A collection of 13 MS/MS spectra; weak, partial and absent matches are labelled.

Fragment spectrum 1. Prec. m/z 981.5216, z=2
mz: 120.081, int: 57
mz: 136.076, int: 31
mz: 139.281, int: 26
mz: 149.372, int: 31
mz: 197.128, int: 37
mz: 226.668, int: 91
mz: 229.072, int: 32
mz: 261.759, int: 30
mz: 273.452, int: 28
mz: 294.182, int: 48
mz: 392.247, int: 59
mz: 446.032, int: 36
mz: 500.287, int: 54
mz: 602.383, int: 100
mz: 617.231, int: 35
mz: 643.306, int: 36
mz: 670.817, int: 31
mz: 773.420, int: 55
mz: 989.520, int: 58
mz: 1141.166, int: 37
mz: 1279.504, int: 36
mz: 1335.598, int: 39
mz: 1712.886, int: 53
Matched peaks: 773.420 = y7+; 392.247 = b1+ +[TMTpro]-S; 602.383 = b3+ +PI; 989.520 = b7+; 294.182 = int PPV; 120.081 = immonium F
Matches:
1. [TMTpro]-SPITGNDLSPPVSFNL [likely]

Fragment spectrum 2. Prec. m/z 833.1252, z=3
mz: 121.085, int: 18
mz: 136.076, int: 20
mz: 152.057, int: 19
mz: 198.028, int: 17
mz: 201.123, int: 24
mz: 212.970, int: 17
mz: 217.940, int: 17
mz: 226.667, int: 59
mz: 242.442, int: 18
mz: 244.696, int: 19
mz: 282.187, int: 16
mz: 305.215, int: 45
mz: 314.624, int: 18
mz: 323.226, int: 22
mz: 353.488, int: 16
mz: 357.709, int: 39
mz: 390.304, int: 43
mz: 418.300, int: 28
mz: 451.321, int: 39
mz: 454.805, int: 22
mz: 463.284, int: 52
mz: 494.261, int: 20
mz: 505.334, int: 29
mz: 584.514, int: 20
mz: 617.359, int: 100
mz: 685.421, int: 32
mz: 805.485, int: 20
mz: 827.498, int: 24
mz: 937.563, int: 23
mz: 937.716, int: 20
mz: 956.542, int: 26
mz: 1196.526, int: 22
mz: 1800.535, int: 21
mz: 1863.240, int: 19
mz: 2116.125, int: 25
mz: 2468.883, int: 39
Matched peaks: 451.321 = y1+ +K[TMTpro]; 685.421 = y3+ +SF; 463.284 = b2+ +[TMTpro]-SA; 617.359 = b4+ +PG; 827.498 = b6+ +PL; 956.542 = b7+ +E; 494.261 = int PGPLE; 305.215 = whole tag
Matches:
1. [TMTpro]-SAPGPLELDLTGDLESFK[TMTpro] [probable]
Intensity explained: 34%
Taxon: Homo sapiens

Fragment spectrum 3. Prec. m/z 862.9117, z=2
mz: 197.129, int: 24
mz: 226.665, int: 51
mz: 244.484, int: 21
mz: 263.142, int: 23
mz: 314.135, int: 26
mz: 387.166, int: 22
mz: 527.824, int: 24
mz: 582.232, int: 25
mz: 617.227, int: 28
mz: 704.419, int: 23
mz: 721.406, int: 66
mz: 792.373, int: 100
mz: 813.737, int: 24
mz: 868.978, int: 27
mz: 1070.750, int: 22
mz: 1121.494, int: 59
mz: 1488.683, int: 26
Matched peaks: 263.142 = y2+ +MI; 792.373 = b5+; 1121.494 = b8+ +VDD
Matches:
1. [TMTpro]-EEGGDVDDLLDMI [probable]
Intensity explained: 31%
Taxon: Homo sapiens

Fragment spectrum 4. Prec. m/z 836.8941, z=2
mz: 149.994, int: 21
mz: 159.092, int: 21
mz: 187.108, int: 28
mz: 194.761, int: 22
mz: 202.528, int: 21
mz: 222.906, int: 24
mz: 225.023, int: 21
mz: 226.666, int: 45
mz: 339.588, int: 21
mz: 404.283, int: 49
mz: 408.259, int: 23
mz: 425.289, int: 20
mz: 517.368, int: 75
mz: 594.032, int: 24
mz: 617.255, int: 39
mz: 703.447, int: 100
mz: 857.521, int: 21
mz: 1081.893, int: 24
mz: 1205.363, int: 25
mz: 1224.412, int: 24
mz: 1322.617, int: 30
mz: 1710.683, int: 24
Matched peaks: 404.283 = b1+ +[TMTpro]-V; 517.368 = b2+ +L; 703.447 = b3+ +W; 159.092 = immonium W
Matches:
1. [TMTpro]-VLWLADC[Methylthio]DVSDS [possible]

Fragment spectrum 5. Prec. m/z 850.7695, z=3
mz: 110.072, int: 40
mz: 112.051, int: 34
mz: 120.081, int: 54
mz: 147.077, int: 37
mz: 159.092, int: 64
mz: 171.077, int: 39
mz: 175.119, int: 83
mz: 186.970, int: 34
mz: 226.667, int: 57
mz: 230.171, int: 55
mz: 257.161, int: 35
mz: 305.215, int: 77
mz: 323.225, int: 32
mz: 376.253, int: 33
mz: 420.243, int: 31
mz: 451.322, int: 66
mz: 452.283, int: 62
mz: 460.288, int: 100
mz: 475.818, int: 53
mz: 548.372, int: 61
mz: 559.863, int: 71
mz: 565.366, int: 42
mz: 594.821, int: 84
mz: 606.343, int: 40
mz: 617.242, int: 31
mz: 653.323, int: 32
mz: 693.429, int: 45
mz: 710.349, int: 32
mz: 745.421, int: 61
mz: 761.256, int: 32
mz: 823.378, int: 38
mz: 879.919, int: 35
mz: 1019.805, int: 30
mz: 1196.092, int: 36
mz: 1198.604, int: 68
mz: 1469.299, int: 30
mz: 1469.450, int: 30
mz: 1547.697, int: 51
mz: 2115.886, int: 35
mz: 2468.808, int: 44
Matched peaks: 175.119 = y1+ +R; 460.288 = y4+ +SVV; 745.421 = y7+ +AVD; 594.821 = y11++; 879.919 = y16++; 452.283 = b1+ +[TMTpro]-F; 565.366 = b2+ +I; 693.429 = b3+ +Q; 257.161 = y2-NH3+; 120.081 = immonium F; 305.215 = whole tag
Matches:
1. [TMTpro]-FIQVPQDDDARTDAVDSVVR [probable]
Intensity explained: 35%
Taxon: Homo sapiens

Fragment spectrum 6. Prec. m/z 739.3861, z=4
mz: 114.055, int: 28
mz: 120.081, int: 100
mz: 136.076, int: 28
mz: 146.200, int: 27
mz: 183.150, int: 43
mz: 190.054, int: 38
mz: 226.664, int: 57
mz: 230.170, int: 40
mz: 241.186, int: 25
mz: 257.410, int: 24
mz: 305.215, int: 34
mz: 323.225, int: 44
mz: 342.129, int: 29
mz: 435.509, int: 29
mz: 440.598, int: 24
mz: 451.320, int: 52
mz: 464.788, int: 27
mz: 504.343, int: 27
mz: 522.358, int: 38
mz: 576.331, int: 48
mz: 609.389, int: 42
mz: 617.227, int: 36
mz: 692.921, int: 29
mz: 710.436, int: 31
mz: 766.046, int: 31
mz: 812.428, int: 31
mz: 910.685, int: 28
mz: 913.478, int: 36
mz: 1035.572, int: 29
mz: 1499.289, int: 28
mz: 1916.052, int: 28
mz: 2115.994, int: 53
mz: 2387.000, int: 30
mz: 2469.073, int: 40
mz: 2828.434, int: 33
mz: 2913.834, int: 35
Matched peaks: 451.320 = y1+ +K[TMTpro]; 522.358 = y2+ +A; 609.389 = y3+ +S; 710.436 = y4+ +T; 812.428 = b4+; 913.478 = b5+ +T; 120.081 = immonium F; 136.076 = immonium Y; 305.215 = whole tag
Matches:
1. [TMTpro]-WYTGTLQDGTVFDTNIQTSAK[TMTpro] [probable]
Intensity explained: 30%
Taxon: Homo sapiens

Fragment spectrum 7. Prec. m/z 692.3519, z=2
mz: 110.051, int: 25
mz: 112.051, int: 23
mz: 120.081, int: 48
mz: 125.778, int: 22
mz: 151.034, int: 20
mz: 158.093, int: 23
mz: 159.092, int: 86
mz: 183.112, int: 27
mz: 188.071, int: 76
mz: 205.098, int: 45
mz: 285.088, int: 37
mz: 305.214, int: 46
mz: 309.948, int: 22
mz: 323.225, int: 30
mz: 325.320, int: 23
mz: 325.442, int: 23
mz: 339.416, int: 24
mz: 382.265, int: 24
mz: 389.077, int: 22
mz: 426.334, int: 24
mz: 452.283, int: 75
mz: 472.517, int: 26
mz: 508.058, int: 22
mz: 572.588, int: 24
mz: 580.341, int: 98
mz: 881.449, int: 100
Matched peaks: 205.098 = y1+ +W; 452.283 = b1+ +[TMTpro]-F; 580.341 = b2+ +Q; 881.449 = b4+ +WD; 120.081 = immonium F; 159.092 = immonium W; 305.214 = whole tag
Matches:
1. [TMTpro]-FQWDLNAW [confident]
Intensity explained: 49%
Taxon: Homo sapiens

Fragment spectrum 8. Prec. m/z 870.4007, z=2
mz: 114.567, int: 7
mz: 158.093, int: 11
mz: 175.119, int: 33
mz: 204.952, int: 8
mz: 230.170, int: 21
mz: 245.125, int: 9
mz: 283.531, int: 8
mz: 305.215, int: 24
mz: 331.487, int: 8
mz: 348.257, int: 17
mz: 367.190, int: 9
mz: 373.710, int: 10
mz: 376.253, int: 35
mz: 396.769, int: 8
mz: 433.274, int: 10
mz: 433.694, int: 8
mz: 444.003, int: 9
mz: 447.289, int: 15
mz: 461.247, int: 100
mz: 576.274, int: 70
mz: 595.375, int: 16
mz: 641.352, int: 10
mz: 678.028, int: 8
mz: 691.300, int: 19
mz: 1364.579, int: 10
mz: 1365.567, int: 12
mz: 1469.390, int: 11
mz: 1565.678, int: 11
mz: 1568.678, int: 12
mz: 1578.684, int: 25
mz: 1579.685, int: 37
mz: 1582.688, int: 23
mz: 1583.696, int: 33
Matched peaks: 175.119 = y1+ +R; 461.247 = y4+ +AQS; 576.274 = y5+ +D; 691.300 = y6+ +D; 1364.579 = y15+; 376.253 = b1+ +[TMTpro]-A; 447.289 = b2+ +A; 158.093 = y1-NH3+; 245.125 = y2-NH3+; 348.257 = a1+; 305.215 = whole tag
Matches:
1. [TMTpro]-AAGGGAGSSEDDAQSR [probable]
Intensity explained: 53%
Taxon: Homo sapiens

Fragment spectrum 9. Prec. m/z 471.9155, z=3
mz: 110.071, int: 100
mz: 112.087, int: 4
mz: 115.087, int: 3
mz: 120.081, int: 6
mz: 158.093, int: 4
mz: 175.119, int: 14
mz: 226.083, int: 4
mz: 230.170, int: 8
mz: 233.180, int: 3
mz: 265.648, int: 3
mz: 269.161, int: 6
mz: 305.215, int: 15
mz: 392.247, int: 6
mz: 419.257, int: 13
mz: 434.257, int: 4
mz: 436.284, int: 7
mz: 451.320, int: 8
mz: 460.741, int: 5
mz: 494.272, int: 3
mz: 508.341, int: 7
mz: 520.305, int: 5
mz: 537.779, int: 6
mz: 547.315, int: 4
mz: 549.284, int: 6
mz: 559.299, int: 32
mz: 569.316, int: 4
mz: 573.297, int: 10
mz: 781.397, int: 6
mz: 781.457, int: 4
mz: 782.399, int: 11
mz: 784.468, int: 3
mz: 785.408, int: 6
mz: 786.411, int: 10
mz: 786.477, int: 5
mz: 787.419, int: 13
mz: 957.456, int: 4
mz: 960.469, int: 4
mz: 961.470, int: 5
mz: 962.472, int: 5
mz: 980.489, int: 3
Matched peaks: 269.161 = y2+ +HL; 494.272 = y5+ +PGA; 980.489 = y9+; 434.257 = b1+ +[TMTpro]-E; 549.284 = b2+ +D; 460.741 = b5++ +SQR; 537.779 = b7++ +PG; 573.297 = b8++ +A; 962.472 = y9-H2O+; 110.071 = immonium H; 112.087 = immonium R-NH3; 305.215 = whole tag
Matches:
1. [TMTpro]-EDSQRPGAHL [confident]
Intensity explained: 45%

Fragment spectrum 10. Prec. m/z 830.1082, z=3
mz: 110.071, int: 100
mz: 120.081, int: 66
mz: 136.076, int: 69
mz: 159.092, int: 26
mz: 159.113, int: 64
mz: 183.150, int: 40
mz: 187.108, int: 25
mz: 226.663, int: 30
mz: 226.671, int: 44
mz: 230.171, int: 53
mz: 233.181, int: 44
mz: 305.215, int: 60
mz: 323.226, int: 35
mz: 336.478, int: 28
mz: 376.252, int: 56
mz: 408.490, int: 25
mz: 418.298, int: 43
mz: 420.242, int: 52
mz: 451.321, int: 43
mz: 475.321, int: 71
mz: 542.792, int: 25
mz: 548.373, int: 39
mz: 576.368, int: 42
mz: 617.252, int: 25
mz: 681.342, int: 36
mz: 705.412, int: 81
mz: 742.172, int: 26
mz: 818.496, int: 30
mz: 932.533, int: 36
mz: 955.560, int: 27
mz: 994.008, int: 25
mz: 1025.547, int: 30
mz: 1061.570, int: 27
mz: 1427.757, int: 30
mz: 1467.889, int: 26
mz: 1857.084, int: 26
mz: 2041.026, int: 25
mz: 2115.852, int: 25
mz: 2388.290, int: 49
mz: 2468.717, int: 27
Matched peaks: 1427.757 = y13+; 376.252 = b1+ +[TMTpro]-A; 475.321 = b2+ +V; 576.368 = b3+ +T; 705.412 = b4+ +E; 818.496 = b5+ +L; 932.533 = b6+ +N; 994.008 = b15++; 548.373 = a3+; 305.215 = whole tag
Matches:
1. [TMTpro]-AVTELNEPLSNEDRNLLSVA [probable]
Intensity explained: 29%
Taxon: Homo sapiens

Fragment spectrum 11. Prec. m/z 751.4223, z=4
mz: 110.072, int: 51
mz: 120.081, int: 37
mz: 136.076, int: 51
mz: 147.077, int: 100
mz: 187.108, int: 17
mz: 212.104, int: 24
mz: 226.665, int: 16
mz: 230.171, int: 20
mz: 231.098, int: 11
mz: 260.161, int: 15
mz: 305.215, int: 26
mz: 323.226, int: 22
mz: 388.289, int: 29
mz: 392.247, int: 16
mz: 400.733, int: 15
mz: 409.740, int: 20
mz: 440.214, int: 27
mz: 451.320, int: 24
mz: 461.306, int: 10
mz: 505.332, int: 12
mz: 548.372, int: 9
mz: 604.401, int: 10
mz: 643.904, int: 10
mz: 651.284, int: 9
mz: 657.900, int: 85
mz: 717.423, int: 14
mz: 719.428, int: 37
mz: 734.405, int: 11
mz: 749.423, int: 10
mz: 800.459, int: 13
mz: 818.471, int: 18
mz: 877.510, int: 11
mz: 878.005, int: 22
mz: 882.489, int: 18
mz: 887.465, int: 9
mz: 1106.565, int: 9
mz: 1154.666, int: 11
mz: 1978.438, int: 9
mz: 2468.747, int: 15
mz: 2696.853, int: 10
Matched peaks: 147.077 = y1+ +Q; 260.161 = y2+ +I; 392.247 = b1+ +[TMTpro]-S; 505.332 = b2+ +I; 604.401 = b3+ +V; 719.428 = b4+ +D; 882.489 = b5+ +Y; 657.900 = b6++ +K[TMTpro]; 877.510 = b10++; 212.104 = int PN; 440.214 = int PNLD; 110.072 = immonium H; 136.076 = immonium Y; 305.215 = whole tag; 878.005 = b10++ isotope
Matches:
1. [TMTpro]-SIVDYK[TMTpro]PNLDLLEQQHQLIQ [probable]
Intensity explained: 57%
Taxon: Homo sapiens

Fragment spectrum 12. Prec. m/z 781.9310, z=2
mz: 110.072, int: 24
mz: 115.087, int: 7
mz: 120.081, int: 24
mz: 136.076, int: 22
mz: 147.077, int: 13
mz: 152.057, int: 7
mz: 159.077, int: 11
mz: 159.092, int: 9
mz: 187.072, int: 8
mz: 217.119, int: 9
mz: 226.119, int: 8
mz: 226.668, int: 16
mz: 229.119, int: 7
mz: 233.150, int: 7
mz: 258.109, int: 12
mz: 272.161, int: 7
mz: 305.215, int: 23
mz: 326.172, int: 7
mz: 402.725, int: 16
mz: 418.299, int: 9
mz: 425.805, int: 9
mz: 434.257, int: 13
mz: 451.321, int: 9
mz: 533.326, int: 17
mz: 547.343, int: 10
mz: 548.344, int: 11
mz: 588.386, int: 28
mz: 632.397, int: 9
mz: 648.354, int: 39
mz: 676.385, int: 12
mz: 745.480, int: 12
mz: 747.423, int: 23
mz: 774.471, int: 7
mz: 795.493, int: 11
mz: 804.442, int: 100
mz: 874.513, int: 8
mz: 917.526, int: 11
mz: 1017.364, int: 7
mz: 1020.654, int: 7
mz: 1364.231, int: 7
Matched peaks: 233.150 = y2+ +TL; 434.257 = b1+ +[TMTpro]-E; 533.326 = b2+ +V; 648.354 = b3+ +D; 747.423 = b4+ +V; 804.442 = b5+ +G; 917.526 = b6+ +L; 272.161 = y3-H2O+; 258.109 = int AAD; 305.215 = whole tag
Matches:
1. [TMTpro]-EVDVGLAADVGTL [confident]
Intensity explained: 43%
Taxon: Homo sapiens

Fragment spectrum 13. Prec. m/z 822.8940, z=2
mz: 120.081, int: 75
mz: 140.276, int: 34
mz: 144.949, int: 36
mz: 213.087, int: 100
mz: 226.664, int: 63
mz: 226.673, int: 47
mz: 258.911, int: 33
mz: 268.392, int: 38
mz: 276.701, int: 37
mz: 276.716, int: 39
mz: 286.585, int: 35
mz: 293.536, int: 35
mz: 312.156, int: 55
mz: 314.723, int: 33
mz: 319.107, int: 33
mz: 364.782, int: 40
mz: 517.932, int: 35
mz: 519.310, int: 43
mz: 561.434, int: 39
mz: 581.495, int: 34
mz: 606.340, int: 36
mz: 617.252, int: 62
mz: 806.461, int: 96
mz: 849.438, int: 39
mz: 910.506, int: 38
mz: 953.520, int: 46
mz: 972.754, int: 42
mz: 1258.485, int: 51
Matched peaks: 519.310 = b2+ +[TMTpro]-DV; 606.340 = b3+ +S; 806.461 = b5+ +SL; 953.520 = b6+ +F; 312.156 = int PDV; 120.081 = immonium F
Matches:
1. [TMTpro]-DVSSLFPDVVNC[Methylthio] [possible]

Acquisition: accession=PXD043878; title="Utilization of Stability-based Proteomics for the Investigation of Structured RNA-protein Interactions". The analysed material came from Homo sapiens. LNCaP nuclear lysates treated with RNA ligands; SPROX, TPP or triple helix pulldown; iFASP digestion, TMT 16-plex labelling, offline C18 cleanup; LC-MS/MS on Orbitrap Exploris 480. Sample details: strain: LNCaP; material: nuclear lysate. The peptides come from proteins digested with trypsin. Instrument: Orbitrap Exploris 480 (fragmentation by HCD).